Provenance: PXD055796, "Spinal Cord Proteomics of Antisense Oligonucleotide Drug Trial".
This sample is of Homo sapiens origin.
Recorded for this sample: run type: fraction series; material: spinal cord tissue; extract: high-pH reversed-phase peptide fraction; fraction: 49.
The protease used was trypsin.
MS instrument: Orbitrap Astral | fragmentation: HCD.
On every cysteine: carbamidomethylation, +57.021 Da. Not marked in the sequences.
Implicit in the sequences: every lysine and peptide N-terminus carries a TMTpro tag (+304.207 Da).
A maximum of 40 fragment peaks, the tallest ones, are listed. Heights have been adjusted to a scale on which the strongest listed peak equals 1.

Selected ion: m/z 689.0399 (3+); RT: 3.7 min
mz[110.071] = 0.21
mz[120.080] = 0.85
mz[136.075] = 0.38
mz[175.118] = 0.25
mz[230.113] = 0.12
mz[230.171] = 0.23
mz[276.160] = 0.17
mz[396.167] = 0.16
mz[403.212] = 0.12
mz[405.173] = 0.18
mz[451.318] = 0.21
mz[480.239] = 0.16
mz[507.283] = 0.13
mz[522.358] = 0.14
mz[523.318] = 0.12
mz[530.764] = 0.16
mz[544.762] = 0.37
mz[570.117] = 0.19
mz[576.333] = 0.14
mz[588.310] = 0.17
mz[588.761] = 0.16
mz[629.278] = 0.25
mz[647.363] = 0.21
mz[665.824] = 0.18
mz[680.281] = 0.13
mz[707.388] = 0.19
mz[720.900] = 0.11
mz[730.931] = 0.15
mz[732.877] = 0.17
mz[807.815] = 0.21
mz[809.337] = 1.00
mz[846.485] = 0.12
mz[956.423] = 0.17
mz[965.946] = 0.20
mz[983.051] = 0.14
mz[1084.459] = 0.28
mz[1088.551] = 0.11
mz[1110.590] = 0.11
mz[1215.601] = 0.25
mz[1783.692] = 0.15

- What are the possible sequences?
  VSTDHDEIENVAK
How sure: 0.99

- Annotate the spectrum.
  m/z 544.762: b7^2+
m/z 451.318: y1
m/z 110.071: immonium H
m/z 707.388: b4
m/z 665.824: b9^2+
m/z 480.239: b6^2+
m/z 522.358: y2

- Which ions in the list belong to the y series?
  y1 and y2.

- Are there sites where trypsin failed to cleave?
  Missed sites: 0.

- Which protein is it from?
  N-acylneuraminate cytidylyltransferase (CMAS, Q8NFW8), residues 90 to 102.